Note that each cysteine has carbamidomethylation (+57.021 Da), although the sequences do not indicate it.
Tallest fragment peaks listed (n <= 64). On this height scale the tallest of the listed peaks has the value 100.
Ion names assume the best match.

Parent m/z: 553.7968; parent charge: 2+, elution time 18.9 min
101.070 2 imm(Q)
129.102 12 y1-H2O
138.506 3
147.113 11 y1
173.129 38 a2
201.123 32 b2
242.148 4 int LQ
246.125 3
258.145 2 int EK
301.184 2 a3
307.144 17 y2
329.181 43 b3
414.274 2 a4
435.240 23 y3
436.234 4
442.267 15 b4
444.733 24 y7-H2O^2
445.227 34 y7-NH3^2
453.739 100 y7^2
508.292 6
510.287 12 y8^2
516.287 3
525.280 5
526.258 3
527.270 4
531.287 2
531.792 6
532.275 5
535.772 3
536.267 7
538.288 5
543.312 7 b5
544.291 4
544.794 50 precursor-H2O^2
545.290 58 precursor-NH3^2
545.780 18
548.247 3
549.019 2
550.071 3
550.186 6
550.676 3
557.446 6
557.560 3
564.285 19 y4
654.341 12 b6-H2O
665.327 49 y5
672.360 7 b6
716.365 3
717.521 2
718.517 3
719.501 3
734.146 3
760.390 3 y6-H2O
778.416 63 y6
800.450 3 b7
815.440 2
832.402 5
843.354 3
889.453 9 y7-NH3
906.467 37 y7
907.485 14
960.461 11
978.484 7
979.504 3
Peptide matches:
1. SLQLTEKCK, confident, 99%
Stretches of unproven order: none

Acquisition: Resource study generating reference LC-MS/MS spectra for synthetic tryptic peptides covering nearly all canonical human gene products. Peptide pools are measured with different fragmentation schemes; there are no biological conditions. Recorded for this sample: run type: standard. Fragmentation | HCD. The sample consists of synthetic peptides.